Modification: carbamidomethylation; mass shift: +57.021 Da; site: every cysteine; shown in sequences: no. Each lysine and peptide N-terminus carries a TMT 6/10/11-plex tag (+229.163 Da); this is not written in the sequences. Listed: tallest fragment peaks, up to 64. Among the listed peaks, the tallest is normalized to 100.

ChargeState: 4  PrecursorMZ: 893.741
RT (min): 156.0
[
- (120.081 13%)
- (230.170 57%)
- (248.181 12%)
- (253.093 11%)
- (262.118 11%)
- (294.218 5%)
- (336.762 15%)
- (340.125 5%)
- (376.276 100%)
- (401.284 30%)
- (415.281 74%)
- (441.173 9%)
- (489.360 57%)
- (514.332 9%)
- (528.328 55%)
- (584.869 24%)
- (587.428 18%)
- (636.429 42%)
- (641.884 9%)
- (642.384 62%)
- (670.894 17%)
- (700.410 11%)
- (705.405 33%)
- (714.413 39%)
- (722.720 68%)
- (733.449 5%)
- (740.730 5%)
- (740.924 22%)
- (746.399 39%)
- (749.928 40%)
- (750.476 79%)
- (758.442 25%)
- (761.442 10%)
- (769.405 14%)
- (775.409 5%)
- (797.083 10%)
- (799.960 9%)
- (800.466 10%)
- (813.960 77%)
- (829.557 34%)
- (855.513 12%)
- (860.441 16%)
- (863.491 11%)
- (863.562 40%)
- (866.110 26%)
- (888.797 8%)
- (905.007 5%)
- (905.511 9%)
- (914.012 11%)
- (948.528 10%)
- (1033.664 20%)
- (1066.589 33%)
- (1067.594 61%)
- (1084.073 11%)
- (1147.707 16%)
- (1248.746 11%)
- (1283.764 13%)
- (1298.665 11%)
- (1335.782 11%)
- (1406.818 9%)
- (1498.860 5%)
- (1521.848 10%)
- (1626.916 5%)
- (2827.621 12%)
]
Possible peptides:
- KIEPELDGSAQVTSHDASTNGLINFIK, high, 99%
Modifications: only the fixed ones | Chemical formula: C149[13C]12H262N37[15N]3O50 | Calculated mass: 3570.9502 Da | Backbone bonds with an ion: 23 of 26 | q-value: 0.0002 | Precursor neutral mass: 3570.935 Da
Peaks accounted for: 120.081 = immonium F, 230.170 = cleaved tag, 253.093 = int HD, 262.118 = int NF, 294.218 = b1 2+, 340.125 = int SHD, 376.276 = y1, 415.281 = b3 2+, 441.173 = int TSHD, 489.360 = y2, 528.328 = b5 2+, 584.869 = b6 2+, 587.428 = b1, 636.429 = y3, 642.384 = b7 2+, 670.894 = b8 2+, 705.405 = b9-H2O 2+, 714.413 = b9 2+, 722.720 = b16 3+, 733.449 = y4-NH3, 740.924 = b10-H2O 2+, 746.399 = b17 3+, 749.928 = b10 2+, 750.476 = y4, 775.409 = b18 3+, 813.960 = b11 2+, 829.557 = b3, 863.491 = b12 2+, 863.562 = y5, 866.110 = b21 3+, 905.007 = b13-H2O 2+, 905.511 = b13-NH3 2+, 914.012 = b13 2+, 948.528 = b14-H2O 2+, 1033.664 = y7, 1147.707 = y8, 1248.746 = y9, 1283.764 = b7, 1298.665 = b21 2+, 1335.782 = y10, 1406.818 = y11, 1498.860 = b10, 1521.848 = y12, 1626.916 = b11

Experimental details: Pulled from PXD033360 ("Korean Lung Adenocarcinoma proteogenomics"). Material from Homo sapiens was analysed. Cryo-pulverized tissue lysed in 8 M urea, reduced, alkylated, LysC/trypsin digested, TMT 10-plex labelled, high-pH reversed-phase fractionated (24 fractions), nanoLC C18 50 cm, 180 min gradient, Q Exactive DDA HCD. The sample: material: lung tissue; clinical group: never-smoker lung adenocarcinoma without EGFR or ALK alteration; extract: tryptic peptides, high-pH reversed-phase fraction, global proteome; fraction: 13. Proteolytic enzyme: trypsin. These are HCD spectra acquired on Q Exactive.